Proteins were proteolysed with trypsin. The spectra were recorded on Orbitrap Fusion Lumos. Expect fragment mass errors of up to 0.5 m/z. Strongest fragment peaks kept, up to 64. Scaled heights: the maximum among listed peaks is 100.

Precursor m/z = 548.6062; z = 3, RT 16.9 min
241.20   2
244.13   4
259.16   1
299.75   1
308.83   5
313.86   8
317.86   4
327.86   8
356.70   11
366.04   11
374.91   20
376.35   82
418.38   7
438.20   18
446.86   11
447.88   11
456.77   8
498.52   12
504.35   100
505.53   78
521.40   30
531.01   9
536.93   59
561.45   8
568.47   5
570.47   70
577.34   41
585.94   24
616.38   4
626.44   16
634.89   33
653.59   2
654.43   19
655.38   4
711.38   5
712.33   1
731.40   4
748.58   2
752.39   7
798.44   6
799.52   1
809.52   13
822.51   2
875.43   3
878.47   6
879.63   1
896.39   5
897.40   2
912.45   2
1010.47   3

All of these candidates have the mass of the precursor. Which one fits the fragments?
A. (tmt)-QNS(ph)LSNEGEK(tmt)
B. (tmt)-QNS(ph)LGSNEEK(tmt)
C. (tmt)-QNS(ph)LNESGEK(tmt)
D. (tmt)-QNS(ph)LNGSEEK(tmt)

B, peptide (tmt)-QNS(ph)LGSNEEK(tmt). Number of matched b and y ions: 4 for A, 11 for B, 4 for C and 6 for D.

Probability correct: 0.99
Labelled peaks:
  376.35 y1
  570.47 b8^2
  634.89 b9^2
  521.40 b8-98^2
  585.94 b9-98^2
  374.91 y4^2
  654.43 b4-98
  438.20 y6-18^2 or y6-17^2
  809.52 b5
  446.86 y6^2
  356.70 b5-98^2
  561.45 b8-18^2
  456.77 b7-98^2
  418.38 y5^2
  752.39 b4
  798.44 b6-98
  878.47 b6-18
  711.38 b5-98
  896.39 b6
  317.86 y3^2
  616.38 y3-18
  731.40 y4-17
  655.38 b4-98 isotope
  1010.47 b7
  748.58 y4
  912.45 b7-98
  897.40 b6 isotope
  712.33 b5-98 isotope
  879.63 b6-18 isotope
  799.52 b6-98 isotope